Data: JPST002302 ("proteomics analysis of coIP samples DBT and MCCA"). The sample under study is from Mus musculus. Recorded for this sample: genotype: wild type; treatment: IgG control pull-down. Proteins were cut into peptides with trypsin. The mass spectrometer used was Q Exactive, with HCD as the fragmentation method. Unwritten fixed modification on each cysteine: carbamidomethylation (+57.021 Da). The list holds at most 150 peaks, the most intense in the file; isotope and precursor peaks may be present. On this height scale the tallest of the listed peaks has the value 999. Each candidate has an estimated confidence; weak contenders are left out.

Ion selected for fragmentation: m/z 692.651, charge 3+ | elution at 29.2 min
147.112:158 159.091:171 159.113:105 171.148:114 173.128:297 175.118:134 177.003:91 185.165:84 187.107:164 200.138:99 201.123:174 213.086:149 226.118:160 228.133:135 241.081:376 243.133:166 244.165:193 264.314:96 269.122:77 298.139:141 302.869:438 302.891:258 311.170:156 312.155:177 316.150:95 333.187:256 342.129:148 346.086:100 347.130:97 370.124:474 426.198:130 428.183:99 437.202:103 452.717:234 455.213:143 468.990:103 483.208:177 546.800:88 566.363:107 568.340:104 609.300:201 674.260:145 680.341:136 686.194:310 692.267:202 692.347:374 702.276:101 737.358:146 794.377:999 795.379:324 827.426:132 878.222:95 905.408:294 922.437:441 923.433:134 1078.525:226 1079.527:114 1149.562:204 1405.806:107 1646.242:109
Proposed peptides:
1. (-17.03)-QEELESVEAGVQGGAFEGTR	probable, 90%
Modifications: cyclisation to pyroglutamate on the N-terminus
Chemical formula: C87H134N24O35
Monoisotopic mass: 2074.9443 Da
Bond coverage: 12 of 19
From protein: EH domain-containing protein 2 (Ehd2, Q8BH64)
Position in protein: 399-418
Peak labels: 159.113 [internal SV-CO] | 175.118 [y1] | 187.107 [internal SV] | 200.138 [internal VQ-CO] | 213.086 [a2] | 228.133 [internal VQ] | 241.081 [b2] | 243.133 [internal EL] | 298.139 [internal ESV-H2O] | 316.150 [internal ESV] | 333.187 [y3] | 342.129 [a3] | 370.124 [b3] | 452.717 [y9-H2O++] | 455.213 [a4] | 483.208 [b4] | 609.300 [y5] | 680.341 [y6] | 737.358 [y7] | 794.377 [y8] | 795.379 [y8 13C] | 905.408 [y9-NH3] | 922.437 [y9] | 923.433 [y9 13C] | 1078.525 [y11] | 1079.527 [y11 13C] | 1149.562 [y12]